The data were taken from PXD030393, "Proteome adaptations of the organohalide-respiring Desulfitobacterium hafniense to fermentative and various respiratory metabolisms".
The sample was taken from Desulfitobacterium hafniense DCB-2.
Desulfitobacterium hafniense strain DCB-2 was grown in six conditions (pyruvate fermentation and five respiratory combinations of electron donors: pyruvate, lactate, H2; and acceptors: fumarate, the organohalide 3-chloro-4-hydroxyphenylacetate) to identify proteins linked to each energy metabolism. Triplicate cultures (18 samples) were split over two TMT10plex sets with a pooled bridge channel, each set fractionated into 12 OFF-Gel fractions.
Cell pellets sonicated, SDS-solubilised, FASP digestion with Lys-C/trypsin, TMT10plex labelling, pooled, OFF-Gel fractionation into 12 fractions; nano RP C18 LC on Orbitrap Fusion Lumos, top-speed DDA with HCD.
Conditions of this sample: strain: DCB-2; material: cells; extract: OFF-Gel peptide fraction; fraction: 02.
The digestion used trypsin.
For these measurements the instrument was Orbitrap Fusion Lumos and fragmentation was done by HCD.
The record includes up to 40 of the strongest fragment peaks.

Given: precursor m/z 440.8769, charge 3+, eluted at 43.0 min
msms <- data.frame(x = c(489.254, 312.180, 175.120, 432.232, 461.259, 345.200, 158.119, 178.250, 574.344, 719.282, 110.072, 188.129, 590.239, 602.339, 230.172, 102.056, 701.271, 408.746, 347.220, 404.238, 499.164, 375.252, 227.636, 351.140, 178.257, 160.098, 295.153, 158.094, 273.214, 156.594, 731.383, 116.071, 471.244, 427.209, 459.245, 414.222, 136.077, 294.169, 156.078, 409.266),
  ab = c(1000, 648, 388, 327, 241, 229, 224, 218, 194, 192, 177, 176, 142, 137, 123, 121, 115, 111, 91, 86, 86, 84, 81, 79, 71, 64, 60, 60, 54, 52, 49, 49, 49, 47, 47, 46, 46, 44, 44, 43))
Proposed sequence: [TMT6plex]-DSGIEM[Dioxidation]DHR
Confidence: 90%
Lower-ranked matches: none in contention
Molecular formula: C49[13C]4H86N15[15N]O21S
Theoretical neutral mass: 1319.5979 Da
Error: +8.3 ppm
Matched intensity: 76%
Protein match: FAD-dependent pyridine nucleotide-disulphide oxidoreductase (Dhaf_0860, B8FX37)
Position in protein: 250-258
Taxon: Desulfitobacterium hafniense
Peak identities: immonium E at 102.056, immonium H at 110.072, y2^2+ at 156.594, y1-NH3 at 158.094, y1 at 175.120, intact tag at 230.172, y2-H2O at 294.169, y2-NH3 at 295.153, y2 at 312.180, b1 at 345.200, y5-H2O^2+ at 351.140, a2 at 404.238, b2-H2O at 414.222, y3 at 427.209, b2 at 432.232, a3 at 461.259, b3-H2O at 471.244, b3 at 489.254, a4 at 574.344, y4 at 590.239, b4 at 602.339, y5-H2O at 701.271, y5 at 719.282, b5 at 731.383